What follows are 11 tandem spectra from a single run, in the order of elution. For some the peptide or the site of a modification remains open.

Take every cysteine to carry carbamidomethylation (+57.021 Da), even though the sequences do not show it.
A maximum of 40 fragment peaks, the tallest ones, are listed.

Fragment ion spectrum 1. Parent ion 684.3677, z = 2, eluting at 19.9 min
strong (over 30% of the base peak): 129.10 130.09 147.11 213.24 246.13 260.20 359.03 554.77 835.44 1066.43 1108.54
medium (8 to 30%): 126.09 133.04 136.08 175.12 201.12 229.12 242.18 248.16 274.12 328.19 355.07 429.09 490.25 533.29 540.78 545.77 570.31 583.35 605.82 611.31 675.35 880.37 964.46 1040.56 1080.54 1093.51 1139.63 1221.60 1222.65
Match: none found

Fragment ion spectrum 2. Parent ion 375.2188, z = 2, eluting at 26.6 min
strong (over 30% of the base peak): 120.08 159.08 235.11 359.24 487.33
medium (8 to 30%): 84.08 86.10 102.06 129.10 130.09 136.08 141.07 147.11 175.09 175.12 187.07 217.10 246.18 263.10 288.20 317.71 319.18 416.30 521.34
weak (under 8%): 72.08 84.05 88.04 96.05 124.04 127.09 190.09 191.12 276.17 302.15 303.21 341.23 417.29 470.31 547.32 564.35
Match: unidentified

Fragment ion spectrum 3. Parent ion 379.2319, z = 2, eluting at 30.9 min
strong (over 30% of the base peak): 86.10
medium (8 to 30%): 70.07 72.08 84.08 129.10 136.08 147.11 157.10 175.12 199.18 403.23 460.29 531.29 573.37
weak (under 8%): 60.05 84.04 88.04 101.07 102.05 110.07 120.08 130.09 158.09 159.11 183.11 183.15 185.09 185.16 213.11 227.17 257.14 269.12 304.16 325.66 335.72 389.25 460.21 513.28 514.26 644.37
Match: LLAGDIR (30%) or SPIATIR (20%) or SPLALTR (10%) or LLGDALR (5%) or something unlisted (35%)
Fragment assignments, taking the likeliest candidate: L/I immonium at 86.10, D immonium at 88.04, y(1)-NH3 at 158.09, y(1) at 175.12, a(2) at 199.18, b(2) at 227.17, y(5)-H2O^2 at 257.14, y(3) at 403.23, y(5)-H2O at 513.28, y(5)-NH3 at 514.26, y(5) at 531.29, y(6) at 644.37

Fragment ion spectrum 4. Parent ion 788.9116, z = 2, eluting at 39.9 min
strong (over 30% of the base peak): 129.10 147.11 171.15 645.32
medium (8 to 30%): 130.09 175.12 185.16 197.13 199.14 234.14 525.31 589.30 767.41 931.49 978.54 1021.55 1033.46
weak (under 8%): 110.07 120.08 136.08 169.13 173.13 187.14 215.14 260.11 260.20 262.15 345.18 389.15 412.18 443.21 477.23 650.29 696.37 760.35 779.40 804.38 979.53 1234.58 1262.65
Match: no reliable match

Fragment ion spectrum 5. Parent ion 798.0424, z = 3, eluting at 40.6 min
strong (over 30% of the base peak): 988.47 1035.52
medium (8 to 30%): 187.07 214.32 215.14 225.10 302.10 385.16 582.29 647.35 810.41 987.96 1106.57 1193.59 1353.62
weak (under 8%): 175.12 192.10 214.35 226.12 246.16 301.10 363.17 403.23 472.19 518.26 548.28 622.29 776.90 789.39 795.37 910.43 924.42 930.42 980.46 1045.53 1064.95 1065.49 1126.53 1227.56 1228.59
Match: no peptide assigned
Several fragments fit a peptide of similar m/z: EICSAPQYVTGGASR [z=2] - y(1) at 175.12, y(6) at 548.28, y(7) at 647.35, y(8) at 810.41, y(10) at 1035.52, y(12) at 1193.59, y(13) at 1353.62

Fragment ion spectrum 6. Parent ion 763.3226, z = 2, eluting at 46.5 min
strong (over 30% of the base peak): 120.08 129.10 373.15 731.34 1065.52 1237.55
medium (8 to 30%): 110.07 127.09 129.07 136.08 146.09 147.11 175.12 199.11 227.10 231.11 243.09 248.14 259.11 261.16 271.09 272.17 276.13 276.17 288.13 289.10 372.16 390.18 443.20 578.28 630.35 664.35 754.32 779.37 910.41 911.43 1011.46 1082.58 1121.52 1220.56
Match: not identified

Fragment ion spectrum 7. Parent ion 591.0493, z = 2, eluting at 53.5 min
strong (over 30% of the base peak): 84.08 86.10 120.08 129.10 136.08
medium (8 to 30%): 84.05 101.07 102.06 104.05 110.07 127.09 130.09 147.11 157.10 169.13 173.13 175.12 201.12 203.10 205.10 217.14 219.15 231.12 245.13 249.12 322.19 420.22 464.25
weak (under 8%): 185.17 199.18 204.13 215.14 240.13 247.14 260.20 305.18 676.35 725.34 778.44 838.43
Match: unknown

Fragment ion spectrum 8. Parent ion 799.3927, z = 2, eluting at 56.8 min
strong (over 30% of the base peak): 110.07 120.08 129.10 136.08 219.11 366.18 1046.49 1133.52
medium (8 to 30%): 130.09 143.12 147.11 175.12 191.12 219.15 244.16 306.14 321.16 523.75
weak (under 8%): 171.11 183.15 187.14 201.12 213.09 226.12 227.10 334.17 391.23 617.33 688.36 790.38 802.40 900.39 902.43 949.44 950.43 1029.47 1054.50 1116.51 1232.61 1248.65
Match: unassigned

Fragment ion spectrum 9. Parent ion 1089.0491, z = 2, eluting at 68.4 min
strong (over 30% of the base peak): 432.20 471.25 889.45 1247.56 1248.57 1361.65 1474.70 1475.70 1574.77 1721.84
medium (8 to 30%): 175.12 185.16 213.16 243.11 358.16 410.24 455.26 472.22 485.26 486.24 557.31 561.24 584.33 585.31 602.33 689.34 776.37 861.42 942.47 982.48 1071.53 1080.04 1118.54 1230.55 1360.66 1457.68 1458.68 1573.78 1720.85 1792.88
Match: no confident match

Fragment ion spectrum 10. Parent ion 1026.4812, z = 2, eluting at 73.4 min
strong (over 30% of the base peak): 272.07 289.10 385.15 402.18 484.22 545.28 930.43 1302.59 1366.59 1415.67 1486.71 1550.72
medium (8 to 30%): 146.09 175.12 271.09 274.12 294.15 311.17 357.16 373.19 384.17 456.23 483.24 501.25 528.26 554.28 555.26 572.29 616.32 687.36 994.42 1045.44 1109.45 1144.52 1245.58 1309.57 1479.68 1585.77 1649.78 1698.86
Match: no reliable match

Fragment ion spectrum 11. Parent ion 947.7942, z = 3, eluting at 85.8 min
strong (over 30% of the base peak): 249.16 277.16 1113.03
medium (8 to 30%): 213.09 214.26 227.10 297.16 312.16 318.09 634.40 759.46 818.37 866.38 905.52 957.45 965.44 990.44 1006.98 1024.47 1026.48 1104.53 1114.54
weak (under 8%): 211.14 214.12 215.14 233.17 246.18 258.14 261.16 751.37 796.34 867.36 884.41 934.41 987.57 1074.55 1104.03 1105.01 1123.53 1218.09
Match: unassigned

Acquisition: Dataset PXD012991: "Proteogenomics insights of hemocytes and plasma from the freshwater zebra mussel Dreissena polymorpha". The sample was sourced from Dreissena polymorpha. The proteins were cleaved with trypsin. The spectra were recorded on Q Exactive.